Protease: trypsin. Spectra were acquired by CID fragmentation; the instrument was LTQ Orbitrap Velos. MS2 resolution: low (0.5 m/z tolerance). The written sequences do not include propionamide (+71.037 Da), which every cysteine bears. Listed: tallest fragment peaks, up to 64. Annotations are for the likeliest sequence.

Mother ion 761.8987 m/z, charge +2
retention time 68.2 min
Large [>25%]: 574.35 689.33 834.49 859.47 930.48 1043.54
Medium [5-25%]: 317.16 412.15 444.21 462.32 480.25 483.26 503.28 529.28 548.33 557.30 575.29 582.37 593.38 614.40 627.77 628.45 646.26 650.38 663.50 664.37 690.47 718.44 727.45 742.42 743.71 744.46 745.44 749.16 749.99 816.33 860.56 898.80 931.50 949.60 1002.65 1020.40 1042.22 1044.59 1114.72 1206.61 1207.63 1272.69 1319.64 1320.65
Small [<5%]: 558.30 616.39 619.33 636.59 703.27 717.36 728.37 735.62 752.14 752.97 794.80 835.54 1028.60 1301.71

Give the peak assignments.
y3 +LGK 317.16
y4 +W 503.28
y5 +A 574.35
y6 +D 689.33
y8 +VA 859.47
y9 +A 930.48
y10 +L 1043.54
y11 +A 1114.72
y13 +SA 1272.69
b5 480.25
b6 +L 593.38
b7 +A 664.37
b9 +VA 834.49
b10 +D 949.60
b11 +A 1020.40
b12 +W 1206.61
b13 +L 1319.64
y5-NH3 557.30
y7-H2O 742.42
b5-H2O 462.32
b7-H2O 646.26
b8-H2O 745.44
b9-H2O 816.33
b13-H2O 1301.71
prec-H2O(2+) 752.97
y5-NH3 13C 558.30
y6 13C 690.47
b9 13C 835.54
y8 13C 860.56
y9 13C 931.50
y10 13C 1044.59
b12 13C 1207.63
b13 13C 1320.65

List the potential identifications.
* YSSAALAVADAWLGK (98%)

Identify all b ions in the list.
b5, b6, b7, b9, b10, b11, b12 and b13.

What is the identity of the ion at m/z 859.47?
The identity of the m/z 859.47 peak is y8: the last 8 residues (VADAWLGK), charge 1+.

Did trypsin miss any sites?
It has none.